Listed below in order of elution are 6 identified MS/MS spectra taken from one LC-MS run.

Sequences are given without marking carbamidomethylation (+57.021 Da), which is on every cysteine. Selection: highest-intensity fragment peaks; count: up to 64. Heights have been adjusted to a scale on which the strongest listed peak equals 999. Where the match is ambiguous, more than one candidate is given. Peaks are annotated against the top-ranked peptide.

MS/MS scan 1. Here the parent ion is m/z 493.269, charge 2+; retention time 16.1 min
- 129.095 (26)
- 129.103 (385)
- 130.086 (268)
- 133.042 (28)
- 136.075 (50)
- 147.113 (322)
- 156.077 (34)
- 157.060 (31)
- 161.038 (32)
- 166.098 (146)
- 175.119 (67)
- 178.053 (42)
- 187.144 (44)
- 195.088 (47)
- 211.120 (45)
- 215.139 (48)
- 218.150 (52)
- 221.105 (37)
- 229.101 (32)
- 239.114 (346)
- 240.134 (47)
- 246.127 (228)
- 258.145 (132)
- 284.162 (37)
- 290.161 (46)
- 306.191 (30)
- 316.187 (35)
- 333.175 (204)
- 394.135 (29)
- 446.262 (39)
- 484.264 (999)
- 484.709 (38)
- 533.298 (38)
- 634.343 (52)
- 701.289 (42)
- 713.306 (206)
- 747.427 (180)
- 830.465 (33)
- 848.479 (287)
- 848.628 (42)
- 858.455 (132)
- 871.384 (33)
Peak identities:
- 147.11: y1 +K
- 333.18: y3 +GE
- 446.26: y4 +I
- 533.30: y5 +S
- 634.34: y6 +T
- 747.43: y7 +L
- 848.48: y8 +T
- 239.11: b2 +HT
- 129.10: y1-H2O
- 130.09: y1-NH3
- 258.15: y2-H2O
- 830.47: y8-H2O
- 221.11: b2-H2O
- 211.12: a2
- 484.26: prec-H2O 2+
- 187.14: internal TL-CO
- 215.14: internal TL
- 316.19: internal TLT
Ranked matches: {"HTLTSIGEK": "confident"}
Formula: C42H72N12O15 | Matched intensity: 70% | Bonds covered: 7 of 8 | Species: Dictyostelium discoideum | Measured neutral mass: 984.523 Da

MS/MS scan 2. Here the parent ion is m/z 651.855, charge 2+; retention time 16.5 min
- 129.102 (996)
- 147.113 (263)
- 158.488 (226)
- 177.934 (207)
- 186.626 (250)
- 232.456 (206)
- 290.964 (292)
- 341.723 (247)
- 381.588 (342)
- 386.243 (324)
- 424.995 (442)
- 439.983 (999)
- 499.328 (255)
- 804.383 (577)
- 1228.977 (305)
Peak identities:
- 147.11: y1 +K
- 804.38: y8
- 386.24: b4
- 499.33: b5 +I
- 129.10: y1-H2O
Ranked matches: {"KSVAIGGVTNNDK": "fairly confident"}
Formula: C54H95N17O20 | Matched intensity: 41% | Bonds covered: 3 of 12 | Species: Dictyostelium discoideum | Measured neutral mass: 1301.695 Da

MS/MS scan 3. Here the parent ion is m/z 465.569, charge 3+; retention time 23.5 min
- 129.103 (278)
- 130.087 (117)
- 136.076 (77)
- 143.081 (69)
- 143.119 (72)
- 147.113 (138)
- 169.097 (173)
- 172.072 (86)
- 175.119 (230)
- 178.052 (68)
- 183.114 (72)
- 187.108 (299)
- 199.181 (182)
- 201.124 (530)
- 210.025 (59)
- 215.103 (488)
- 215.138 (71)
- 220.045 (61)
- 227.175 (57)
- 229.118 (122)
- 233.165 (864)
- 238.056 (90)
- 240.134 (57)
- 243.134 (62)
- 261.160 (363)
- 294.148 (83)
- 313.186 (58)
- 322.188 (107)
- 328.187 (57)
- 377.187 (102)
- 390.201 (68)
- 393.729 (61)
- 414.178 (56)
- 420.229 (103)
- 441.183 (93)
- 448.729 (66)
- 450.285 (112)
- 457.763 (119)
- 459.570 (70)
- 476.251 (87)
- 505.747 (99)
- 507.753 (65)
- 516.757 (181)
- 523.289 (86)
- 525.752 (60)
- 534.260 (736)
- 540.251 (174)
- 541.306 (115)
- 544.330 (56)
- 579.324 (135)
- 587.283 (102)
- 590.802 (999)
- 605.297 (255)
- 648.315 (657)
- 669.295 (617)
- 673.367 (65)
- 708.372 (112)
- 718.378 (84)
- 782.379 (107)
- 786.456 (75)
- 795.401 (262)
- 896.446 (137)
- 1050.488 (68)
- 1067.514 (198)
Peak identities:
- 175.12: y1 +R
- 322.19: y2 +F
- 450.29: y3 +K
- 579.32: y4 +E
- 708.37: y5 +E
- 795.40: y6 +S
- 896.45: y7 +T
- 448.73: y7 2+
- 505.75: y8 2+ +N
- 1067.51: y9 +G
- 534.26: y9 2+
- 590.80: y10 2+ +I
- 648.32: y11 2+ +D
- 215.10: b2 +VD
- 328.19: b3 +I
- 1050.49: y9-NH3
- 525.75: y9-NH3 2+
- 187.11: a2
- 459.57: prec-H2O 3+
- 172.07: internal GN
- 201.12: internal DI-CO
- 229.12: internal DI
Ranked matches: {"VDIGNTSEEKFR": "confident"}
Formula: C59H95N17O22 | Matched intensity: 50% | Bonds covered: 11 of 11 | Species: Dictyostelium discoideum | Measured neutral mass: 1393.685 Da

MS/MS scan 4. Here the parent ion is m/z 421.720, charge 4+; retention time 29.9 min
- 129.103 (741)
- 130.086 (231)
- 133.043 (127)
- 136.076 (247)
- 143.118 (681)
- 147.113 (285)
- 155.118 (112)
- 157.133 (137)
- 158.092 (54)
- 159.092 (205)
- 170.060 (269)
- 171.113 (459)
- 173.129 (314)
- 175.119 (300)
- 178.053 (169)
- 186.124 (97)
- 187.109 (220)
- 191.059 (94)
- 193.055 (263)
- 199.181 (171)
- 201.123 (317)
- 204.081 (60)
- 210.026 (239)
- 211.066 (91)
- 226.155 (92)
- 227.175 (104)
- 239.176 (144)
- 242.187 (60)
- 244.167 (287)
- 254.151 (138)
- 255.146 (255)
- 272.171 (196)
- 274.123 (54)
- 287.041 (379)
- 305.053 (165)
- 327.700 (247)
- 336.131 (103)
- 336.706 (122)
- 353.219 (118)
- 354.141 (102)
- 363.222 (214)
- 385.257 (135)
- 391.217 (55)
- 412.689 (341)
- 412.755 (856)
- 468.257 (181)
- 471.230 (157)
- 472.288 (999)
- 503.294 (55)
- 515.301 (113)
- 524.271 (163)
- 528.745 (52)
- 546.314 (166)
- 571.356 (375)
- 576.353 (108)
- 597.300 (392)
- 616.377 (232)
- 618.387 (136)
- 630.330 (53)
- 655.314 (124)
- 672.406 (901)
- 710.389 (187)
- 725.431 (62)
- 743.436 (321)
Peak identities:
- 147.11: y1 +K
- 244.17: y2 +P
- 468.26: y4 +SH
- 597.30: y5 +E
- 710.39: y6 +L
- 391.22: y7 2+ +A
- 471.23: y8 2+ +C
- 528.75: y9 2+ +D
- 524.27: y13 3+
- 242.19: b2 +IK
- 515.30: b4 +IC
- 129.10: y1-H2O
- 130.09: y1-NH3
- 226.16: y2-H2O
- 133.04: immonium C(cam)
Ranked matches: {"IKICLDCALESHPK": "fairly confident"}
Formula: C72H122N20O22S2 | Matched intensity: 21% | Bonds covered: 11 of 13 | Species: Dictyostelium discoideum | Measured neutral mass: 1682.851 Da

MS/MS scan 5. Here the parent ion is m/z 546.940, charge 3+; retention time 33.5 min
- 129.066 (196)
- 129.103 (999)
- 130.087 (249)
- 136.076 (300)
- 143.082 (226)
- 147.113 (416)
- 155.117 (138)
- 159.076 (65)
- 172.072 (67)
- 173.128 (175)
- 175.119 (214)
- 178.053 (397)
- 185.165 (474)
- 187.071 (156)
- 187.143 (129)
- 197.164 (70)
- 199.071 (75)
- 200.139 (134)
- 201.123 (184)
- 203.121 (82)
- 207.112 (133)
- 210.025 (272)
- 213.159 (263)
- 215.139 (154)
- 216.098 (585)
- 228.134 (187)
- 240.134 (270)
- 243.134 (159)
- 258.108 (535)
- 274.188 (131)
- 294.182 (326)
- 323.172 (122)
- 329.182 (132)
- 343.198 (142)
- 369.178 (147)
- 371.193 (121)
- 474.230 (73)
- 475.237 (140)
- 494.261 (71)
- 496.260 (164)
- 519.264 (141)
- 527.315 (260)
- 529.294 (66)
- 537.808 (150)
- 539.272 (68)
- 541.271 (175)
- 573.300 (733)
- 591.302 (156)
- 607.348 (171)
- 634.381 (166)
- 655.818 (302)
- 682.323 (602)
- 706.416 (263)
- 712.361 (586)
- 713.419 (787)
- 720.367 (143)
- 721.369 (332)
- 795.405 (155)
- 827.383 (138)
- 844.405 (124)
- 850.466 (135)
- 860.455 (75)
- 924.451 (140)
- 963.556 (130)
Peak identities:
- 147.11: y1 +K
- 294.18: y2 +F
- 496.26: y4 +AM
- 682.32: y6 +GE
- 795.41: y7 +I
- 924.45: y8 +E
- 591.30: y10 2+ +EK
- 655.82: y11 2+ +E
- 712.36: y12 2+ +L
- 216.10: b2 +TN
- 329.18: b3 +L
- 844.41: b7
- 129.10: y1-H2O
- 130.09: y1-NH3
- 199.07: b2-NH3
- 827.38: b7-NH3
Ranked matches: {"TNLEEKEIGEAMFK": "confident"}
Formula: C71H115N17O25S | Matched intensity: 35% | Bonds covered: 9 of 13 | Species: Dictyostelium discoideum | Measured neutral mass: 1637.798 Da
Probable second peptide in the scan: AADLFPSDRV/2 at m/z 545.78, with b2 143.08, b3 258.11, y2 274.19, b4 371.19, y5 573.30, y6 720.37

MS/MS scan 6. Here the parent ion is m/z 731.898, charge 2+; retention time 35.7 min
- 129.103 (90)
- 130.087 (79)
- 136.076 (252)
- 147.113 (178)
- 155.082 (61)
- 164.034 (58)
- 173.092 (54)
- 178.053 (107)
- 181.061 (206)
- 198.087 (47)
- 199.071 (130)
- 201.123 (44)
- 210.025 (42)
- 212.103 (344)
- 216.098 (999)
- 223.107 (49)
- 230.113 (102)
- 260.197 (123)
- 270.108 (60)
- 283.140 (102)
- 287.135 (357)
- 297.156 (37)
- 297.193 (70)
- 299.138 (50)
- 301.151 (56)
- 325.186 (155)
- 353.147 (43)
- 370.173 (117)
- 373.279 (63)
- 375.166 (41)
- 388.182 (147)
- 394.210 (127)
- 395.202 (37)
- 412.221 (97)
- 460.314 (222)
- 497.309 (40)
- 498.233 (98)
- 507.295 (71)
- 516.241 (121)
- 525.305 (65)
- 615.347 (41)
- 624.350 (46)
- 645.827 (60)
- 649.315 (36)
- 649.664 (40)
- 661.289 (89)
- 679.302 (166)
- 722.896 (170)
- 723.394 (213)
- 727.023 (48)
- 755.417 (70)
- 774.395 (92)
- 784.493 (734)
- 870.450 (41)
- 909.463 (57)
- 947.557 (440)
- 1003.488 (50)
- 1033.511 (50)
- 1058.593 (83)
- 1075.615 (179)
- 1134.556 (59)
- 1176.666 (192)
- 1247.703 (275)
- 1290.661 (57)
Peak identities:
- 147.11: y1 +K
- 260.20: y2 +I
- 373.28: y3 +L
- 460.31: y4 +S
- 784.49: y7 +PNI
- 947.56: y8 +Y
- 1075.62: y9 +Q
- 1176.67: y10 +T
- 1247.70: y11 +A
- 624.35: y11 2+
- 216.10: b2 +SQ
- 287.14: b3 +A
- 388.18: b4 +T
- 516.24: b5 +Q
- 679.30: b6 +Y
- 1003.49: b9 +PNI
- 129.10: y1-H2O
- 130.09: y1-NH3
- 1058.59: y9-NH3
- 615.35: y11-H2O 2+
- 198.09: b2-H2O
- 199.07: b2-NH3
- 270.11: b3-NH3
- 370.17: b4-H2O
- 498.23: b5-H2O
- 661.29: b6-H2O
- 722.90: prec-H2O 2+
- 155.08: internal AT-H2O
- 173.09: internal AT
- 201.12: internal IS
- 212.10: internal PN
- 230.11: internal TQ
- 283.14: internal QAT-H2O
- 301.15: internal QAT
- 325.19: internal PNI
- 375.17: internal YPN
- 412.22: internal PNIS
- 525.31: internal PNISL
- 136.08: immonium Y
- 723.39: prec-H2O 2+ isotope
Ranked matches: {"SQATQYPNISLIK": "confident"}
Formula: C65H107N17O21 | Matched intensity: 82% | Bonds covered: 9 of 12 | Species: Dictyostelium discoideum | Measured neutral mass: 1461.781 Da

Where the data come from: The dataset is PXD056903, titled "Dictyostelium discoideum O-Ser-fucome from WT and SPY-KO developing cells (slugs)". The sample was prepared from Dictyostelium discoideum. Sample details: strain: AX3; genotype: wild type; treatment: immunoprecipitation with anti-O-Ser-fucose antibody; extract: anti-FOS immunoprecipitate. Digestion protease: trypsin. Fragmentation: HCD; instrument: Q Exactive Plus.